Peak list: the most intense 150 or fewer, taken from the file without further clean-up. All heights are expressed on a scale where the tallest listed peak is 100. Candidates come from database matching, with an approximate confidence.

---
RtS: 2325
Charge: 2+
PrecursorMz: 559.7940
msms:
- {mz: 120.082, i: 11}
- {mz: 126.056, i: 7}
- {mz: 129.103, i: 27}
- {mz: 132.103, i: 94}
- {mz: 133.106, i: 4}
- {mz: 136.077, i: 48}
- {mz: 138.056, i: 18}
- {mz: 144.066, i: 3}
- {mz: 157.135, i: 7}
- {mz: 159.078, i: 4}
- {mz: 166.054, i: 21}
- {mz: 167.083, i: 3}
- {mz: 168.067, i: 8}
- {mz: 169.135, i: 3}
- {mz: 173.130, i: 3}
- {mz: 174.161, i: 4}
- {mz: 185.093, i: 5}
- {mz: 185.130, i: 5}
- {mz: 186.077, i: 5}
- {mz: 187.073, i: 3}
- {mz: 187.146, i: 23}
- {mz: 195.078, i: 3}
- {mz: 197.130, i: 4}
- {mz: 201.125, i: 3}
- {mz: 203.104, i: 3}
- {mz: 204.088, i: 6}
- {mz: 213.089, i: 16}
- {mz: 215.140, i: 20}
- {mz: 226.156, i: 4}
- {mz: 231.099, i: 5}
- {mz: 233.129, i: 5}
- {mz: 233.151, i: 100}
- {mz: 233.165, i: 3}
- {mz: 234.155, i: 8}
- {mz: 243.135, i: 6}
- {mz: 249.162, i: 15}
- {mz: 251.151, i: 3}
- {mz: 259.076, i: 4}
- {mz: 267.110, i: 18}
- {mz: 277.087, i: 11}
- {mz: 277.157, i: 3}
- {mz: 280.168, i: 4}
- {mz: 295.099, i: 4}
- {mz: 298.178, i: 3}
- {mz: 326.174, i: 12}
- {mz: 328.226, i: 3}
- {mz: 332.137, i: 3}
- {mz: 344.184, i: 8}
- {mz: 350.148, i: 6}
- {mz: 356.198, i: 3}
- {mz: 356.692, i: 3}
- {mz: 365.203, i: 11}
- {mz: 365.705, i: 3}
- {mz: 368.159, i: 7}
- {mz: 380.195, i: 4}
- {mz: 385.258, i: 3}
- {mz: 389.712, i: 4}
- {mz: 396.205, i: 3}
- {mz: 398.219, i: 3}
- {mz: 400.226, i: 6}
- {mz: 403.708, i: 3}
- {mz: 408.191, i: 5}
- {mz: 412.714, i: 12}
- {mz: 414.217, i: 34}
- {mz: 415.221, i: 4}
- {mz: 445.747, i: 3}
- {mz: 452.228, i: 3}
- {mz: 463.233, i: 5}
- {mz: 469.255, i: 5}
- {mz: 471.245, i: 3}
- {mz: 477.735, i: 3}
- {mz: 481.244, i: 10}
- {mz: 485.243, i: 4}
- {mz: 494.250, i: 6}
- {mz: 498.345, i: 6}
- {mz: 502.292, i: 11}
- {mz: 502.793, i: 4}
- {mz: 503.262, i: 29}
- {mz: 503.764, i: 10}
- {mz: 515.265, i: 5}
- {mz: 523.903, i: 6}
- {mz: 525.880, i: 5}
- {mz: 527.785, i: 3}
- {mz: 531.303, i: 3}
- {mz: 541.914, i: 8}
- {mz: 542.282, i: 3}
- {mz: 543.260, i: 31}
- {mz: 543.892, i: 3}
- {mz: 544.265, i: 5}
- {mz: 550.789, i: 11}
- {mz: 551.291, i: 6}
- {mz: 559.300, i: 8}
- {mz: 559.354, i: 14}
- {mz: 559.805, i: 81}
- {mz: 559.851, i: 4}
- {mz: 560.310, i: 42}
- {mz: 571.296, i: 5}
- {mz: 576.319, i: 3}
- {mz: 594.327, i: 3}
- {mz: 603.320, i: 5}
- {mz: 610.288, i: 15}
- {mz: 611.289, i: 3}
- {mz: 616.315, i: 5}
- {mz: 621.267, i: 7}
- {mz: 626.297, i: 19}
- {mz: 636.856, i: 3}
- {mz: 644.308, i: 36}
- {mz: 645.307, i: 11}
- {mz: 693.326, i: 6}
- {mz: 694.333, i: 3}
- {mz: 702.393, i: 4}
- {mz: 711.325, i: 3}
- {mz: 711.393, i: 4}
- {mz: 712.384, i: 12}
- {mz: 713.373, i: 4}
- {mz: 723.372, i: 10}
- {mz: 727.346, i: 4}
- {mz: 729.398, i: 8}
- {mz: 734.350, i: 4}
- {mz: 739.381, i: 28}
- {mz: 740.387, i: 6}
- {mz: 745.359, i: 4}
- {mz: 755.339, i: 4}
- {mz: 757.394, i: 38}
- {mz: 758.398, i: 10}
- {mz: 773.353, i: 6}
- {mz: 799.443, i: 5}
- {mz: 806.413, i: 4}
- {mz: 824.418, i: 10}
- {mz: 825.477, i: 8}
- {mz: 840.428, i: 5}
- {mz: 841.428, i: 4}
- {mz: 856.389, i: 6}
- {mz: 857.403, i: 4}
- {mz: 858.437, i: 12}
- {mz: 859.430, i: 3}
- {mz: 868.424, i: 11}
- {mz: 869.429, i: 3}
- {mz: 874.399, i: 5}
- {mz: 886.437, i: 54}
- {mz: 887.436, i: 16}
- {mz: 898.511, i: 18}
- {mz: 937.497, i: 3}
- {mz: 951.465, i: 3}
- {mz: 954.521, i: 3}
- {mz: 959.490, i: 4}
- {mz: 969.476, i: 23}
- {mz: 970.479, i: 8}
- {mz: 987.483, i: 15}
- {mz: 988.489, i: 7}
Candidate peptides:
1. YLHETLETI 99%
Precursor mass error: +7.1 ppm
Explained intensity: 54%
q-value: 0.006
Protein's organism: Homo sapiens
Neutral mass: 1117.573 Da
Annotated peaks:
132.103 → y1+
233.151 → y2+
277.157 → b2+
414.217 → b3+
543.260 → b4+
644.308 → b5+
757.394 → b6+
886.437 → b7+
987.483 → b8+
494.250 → b8++
215.140 → y2-H2O+
344.184 → y3-H2O+
824.418 → y7-H2O+
412.714 → y7-H2O++
937.497 → y8-H2O+
469.255 → y8-H2O++
396.205 → b3-H2O+
626.297 → b5-H2O+
739.381 → b6-H2O+
868.424 → b7-H2O+
969.476 → b8-H2O+
485.243 → b8-H2O++
249.162 → a2+
515.265 → a4+
616.315 → a5+
729.398 → a6+
858.437 → a7+
959.490 → a8+
550.789 → precursor-H2O++
203.104 → int ET-CO
213.089 → int ET-H2O
231.099 → int ET
243.135 → int LE
251.151 → int LH
267.110 → int HE
350.148 → int HET-H2O
368.159 → int HET
380.195 → int LHE
481.244 → int LHET
136.077 → immonium Y
133.106 → y1+ iso1
234.155 → y2+ iso1
415.221 → b3+ iso1
544.265 → b4+ iso1
551.291 → precursor-H2O++ iso1
645.307 → b5+ iso1
740.387 → b6-H2O+ iso1
758.398 → b6+ iso1
869.429 → b7-H2O+ iso1
887.436 → b7+ iso1
970.479 → b8-H2O+ iso1
988.489 → b8+ iso1

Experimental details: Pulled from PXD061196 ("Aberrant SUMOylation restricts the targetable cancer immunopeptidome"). The sample is from Homo sapiens. Recorded for this sample: strain: Karpas-1106P; material: cells (cell line); health: primary mediastinal large B-cell lymphoma; extract: HLA class-I bound peptides (W6/32 immunopurification). The peptides went into the measurement without being digested by a protease. Fragmentation: HCD; instrument: Q Exactive.